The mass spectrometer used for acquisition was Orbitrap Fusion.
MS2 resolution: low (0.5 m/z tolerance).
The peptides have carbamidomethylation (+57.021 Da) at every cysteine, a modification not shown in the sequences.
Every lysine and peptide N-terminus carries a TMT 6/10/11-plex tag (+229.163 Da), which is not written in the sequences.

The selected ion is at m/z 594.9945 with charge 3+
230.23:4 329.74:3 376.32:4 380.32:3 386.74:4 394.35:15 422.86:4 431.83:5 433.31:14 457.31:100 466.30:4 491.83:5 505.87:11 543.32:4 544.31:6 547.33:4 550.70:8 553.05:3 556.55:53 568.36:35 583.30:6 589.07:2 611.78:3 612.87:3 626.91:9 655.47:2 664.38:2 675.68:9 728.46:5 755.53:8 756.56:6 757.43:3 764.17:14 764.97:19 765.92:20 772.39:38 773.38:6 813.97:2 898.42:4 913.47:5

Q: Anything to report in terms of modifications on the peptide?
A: Yes, specifically phosphorylation on S5.

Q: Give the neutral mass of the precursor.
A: By the relation M = (m/z − 1.00728) × 3, M is 1781.962 Da.

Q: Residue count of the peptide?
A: 10 residues long.

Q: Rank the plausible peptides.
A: KAEGS[Phospho]PNQGK (prob. 0.99)

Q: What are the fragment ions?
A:
376.32: y1
386.74: y5 2+
394.35: b3 2+
422.86: b4 2+
433.31: y2
457.31: b5-H3PO4 2+
505.87: b6-H3PO4 2+
543.32: y3-H2O
544.31: y3-NH3
611.78: b7 2+
626.91: b8-H3PO4 2+
655.47: b9-H3PO4 2+
675.68: b8 2+ or y4
772.39: y5
773.38: y5 isotope
898.42: y7-H3PO4
913.47: b5-H3PO4

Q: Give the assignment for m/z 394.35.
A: Assignment for m/z 394.35: b3 2+, i.e. the first 3 residues (KAE), charge 2+.

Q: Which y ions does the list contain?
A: y1, y2 and y5.

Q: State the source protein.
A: Ribosome-binding protein 1 (RRBP1, Q9P2E9), residues 579 to 588.

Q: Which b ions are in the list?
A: b3, b4 and b7.